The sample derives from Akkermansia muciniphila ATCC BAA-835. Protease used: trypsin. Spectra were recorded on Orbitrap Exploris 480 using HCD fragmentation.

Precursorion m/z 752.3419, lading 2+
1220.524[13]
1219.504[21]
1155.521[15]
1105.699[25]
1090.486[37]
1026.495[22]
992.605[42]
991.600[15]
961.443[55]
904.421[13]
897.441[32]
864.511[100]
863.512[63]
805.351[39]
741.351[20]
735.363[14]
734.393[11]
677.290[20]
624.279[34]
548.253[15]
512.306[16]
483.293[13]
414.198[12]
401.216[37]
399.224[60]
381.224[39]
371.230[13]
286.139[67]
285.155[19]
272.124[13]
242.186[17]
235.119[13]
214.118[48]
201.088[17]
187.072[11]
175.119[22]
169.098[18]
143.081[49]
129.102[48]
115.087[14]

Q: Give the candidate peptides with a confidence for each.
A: {"AAAAEEGVQEM[+15.9949]PER": "99%"}

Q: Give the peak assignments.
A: 115.087 is a2, 143.081 is b2, 175.119 is y1, 214.118 is b3, 272.124 is internal AAE, 285.155 is b4, 286.139 is internal EGV, 401.216 is y3, 414.198 is b5, 548.253 is y4, 677.290 is y5, 741.351 is y6-CH4SO, 805.351 is y6, 897.441 is y8-CH4SO, 904.421 is y7, 961.443 is y8, 1090.486 is y9, 1155.521 is y10-CH4SO